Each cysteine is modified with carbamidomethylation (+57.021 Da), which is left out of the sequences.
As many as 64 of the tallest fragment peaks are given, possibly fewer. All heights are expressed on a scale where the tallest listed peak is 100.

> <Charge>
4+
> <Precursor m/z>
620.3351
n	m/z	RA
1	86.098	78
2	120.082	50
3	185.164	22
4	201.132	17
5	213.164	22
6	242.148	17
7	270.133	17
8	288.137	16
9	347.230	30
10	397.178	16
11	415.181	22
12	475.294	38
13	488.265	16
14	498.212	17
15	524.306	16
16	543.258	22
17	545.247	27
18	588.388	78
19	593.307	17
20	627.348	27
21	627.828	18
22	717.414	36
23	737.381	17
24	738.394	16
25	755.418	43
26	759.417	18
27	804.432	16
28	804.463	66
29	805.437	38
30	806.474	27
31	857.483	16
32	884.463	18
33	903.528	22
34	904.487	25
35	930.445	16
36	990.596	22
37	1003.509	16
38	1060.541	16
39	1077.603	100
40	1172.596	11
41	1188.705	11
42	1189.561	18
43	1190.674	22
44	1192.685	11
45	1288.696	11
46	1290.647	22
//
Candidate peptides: {"LVEGLDQFTGEVISSVSELQSLK": "high, 90%"}
Mods: none
Chemical formula: C109H180N26O39
Error: +8.5 ppm
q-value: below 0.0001
Source protein: Midasin (MDN1, Q9NU22)
Protein positions: 4080-4102
Protein's organism: Homo sapiens
Fragment assignments:
  347.230 y3
  475.294 y4
  717.414 y6
  804.432 y7
  903.528 y8
  1190.674 y11
  738.394 y14++
  1003.509 b9
  1060.541 b10
  1189.561 b11
  737.381 b7-H2O
  884.463 b8-H2O
  185.164 a2
  415.181 int EGLD
  86.098 L/I immonium
  120.082 F immonium

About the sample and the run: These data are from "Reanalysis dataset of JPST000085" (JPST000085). Sample from Homo sapiens. Proteolysis was carried out with trypsin. The data come from TripleTOF 5600.